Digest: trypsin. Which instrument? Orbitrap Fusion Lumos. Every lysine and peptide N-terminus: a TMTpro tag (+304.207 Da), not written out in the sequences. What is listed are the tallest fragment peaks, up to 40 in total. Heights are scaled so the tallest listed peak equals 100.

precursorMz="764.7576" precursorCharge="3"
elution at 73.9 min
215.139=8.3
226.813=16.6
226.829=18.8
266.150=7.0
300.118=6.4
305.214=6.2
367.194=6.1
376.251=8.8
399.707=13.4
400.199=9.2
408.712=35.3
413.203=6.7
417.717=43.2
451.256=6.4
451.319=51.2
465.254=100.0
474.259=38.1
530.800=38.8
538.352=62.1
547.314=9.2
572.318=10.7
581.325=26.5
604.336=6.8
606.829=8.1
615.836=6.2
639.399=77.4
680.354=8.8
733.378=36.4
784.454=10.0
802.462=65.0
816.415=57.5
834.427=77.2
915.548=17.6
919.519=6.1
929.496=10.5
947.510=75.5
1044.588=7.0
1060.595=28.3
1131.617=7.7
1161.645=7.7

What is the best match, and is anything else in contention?
AGNGETILTSELYTSK [almost certain]

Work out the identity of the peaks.
451.319	y1
538.352	y2
639.399	y3
802.462	y4
915.548	y5
1044.588	y6
1131.617	y7
376.251	b1
547.314	b3
604.336	b4
733.378	b5
834.427	b6
947.510	b7
1060.595	b8
1161.645	b9
784.454	y4-H2O
816.415	b6-H2O
929.496	b7-H2O
919.519	a7
215.139	int TI
305.214	intact tag

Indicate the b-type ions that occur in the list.
b1, b3, b4, b5, b6, b7, b8 and b9.

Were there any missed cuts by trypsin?
Zero.

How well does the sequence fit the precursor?
By calculation the m/z is 764.7575, which means an error of +0.2 ppm.

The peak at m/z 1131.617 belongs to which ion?
m/z 1131.617 represents y7, namely the last 7 residues (SELYTSK), charge 1+.